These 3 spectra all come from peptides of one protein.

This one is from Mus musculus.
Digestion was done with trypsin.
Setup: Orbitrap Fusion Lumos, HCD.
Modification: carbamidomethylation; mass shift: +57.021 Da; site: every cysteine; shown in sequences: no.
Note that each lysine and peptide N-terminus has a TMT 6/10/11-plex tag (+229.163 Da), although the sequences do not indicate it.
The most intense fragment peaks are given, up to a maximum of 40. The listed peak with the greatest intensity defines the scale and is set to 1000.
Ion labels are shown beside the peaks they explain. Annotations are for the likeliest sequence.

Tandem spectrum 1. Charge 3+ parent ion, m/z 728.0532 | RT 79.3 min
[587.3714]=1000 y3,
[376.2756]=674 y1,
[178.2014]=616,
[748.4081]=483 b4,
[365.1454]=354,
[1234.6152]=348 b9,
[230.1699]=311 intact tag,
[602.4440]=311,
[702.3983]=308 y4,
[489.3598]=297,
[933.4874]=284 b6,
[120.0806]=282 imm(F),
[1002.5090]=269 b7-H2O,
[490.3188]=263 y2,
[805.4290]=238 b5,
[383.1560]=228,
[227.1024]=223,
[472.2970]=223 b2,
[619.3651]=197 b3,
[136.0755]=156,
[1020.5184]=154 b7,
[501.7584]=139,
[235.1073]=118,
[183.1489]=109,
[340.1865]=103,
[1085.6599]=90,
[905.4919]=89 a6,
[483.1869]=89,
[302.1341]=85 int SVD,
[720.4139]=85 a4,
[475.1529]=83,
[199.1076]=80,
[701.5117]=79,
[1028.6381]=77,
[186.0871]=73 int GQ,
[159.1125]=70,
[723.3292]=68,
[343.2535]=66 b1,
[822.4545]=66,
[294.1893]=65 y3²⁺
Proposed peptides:
- IEFEGQSVDFVDPNK 99%

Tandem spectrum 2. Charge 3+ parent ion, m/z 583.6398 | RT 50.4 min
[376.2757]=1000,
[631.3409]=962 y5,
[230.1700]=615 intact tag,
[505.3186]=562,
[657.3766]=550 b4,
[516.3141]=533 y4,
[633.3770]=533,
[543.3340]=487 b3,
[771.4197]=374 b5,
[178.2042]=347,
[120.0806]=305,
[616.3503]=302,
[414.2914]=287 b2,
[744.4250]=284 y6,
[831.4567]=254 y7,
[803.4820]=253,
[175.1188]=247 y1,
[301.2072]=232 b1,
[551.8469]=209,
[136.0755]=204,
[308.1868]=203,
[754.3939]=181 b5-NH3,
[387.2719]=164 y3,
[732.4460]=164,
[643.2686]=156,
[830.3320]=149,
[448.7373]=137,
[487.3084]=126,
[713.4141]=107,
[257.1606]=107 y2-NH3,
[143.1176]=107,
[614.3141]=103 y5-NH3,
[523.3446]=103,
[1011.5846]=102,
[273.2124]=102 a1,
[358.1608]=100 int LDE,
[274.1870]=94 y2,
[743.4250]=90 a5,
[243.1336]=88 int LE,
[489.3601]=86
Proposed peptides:
- ALENNM[Oxidation]SLDEIVR 99%

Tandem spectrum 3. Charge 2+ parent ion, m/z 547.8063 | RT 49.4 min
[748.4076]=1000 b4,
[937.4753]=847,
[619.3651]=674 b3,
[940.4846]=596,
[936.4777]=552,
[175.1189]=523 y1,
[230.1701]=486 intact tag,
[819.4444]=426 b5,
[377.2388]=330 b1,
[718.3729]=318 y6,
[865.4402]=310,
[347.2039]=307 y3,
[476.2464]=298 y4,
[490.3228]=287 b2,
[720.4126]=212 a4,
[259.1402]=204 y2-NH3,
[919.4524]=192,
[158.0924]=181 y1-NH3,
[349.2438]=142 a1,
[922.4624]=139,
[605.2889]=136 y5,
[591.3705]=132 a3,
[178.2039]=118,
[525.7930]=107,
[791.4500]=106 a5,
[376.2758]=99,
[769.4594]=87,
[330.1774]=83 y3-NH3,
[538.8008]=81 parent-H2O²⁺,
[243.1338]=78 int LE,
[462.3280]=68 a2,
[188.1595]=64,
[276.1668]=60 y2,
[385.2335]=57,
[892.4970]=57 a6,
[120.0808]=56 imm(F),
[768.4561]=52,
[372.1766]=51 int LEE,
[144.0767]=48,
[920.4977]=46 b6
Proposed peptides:
- FLEEATR 99%

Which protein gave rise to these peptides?
Carbamoyl-phosphate synthase [ammonia], mitochondrial (Cps1, Q8C196).

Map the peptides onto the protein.
IEFEGQSVDFVDPNK (183-197), ALENNMSLDEIVR (857-869), FLEEATR (1151-1157).

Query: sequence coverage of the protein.
35 of the 1500 residues, or 2%.